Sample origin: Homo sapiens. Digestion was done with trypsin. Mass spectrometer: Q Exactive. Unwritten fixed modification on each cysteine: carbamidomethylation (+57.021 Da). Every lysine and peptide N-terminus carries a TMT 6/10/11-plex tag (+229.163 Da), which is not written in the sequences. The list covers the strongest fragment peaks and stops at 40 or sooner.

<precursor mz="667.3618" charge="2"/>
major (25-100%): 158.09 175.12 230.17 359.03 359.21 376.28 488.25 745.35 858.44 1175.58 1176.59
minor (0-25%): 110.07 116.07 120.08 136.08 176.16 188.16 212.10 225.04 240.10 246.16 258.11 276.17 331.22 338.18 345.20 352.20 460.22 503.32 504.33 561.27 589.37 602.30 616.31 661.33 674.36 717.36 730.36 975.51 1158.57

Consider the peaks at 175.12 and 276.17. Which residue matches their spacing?
The match is threonine (T): gap 101.05, residue mass 101.05.

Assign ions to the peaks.
m/z 175.12: y1
m/z 276.17: y2
m/z 589.37: y5
m/z 975.51: y8
m/z 359.21: b1
m/z 488.25: b2
m/z 616.31: b3
m/z 745.35: b4
m/z 858.44: b5
m/z 158.09: y1-NH3
m/z 331.22: a1
m/z 717.36: a4
m/z 230.17: whole tag

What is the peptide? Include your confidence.
EEQEILSTR (0.99)